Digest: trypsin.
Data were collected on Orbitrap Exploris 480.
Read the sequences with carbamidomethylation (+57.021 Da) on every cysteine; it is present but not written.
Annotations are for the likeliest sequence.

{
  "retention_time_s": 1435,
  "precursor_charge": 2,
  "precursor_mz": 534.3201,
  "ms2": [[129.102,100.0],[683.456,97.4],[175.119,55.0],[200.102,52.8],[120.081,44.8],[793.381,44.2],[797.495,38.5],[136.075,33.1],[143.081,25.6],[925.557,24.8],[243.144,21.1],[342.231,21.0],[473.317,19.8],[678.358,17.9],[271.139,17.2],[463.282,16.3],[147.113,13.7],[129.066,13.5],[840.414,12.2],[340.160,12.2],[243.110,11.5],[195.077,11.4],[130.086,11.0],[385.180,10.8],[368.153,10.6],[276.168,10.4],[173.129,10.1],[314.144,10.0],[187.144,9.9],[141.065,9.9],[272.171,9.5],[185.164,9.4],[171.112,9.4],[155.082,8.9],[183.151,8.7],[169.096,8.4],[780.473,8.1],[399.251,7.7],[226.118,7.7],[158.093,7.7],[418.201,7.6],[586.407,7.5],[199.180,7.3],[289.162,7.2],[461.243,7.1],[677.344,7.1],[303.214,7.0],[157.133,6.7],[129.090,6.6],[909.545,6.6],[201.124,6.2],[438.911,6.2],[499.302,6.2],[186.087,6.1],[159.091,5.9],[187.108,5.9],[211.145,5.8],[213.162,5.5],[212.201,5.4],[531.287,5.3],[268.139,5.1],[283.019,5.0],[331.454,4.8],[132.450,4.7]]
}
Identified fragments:
175.119 → y1 +R
303.214 → y2 +K
473.317 → y4 +GL
586.407 → y5 +L
683.456 → y6 +P
342.231 → y6²⁺
797.495 → y7 +N
399.251 → y7²⁺
925.557 → y9 +GA
463.282 → y9²⁺
143.081 → b2 +AA
200.102 → b3 +G
271.139 → b4 +A
385.180 → b5 +N
158.093 → y1-NH3
780.473 → y7-NH3
368.153 → b5-NH3
243.144 → a4
129.066 → AG internal
171.112 → LG internal
183.151 → PL-CO internal
186.087 → AN internal
211.145 → PL internal
243.110 → GAN internal
314.144 → AGAN internal
340.160 → GANP internal
Putative IDs:
1) AAGANPLGLKR, probability 0.99
Modified residues: none
Intensity explained: 52%
Backbone bonds with an ion: 8 of 10
Measured neutral mass: 1066.626 Da
Cleavage: one end was not made by the enzyme
Residues the ladder does not order: G8-L9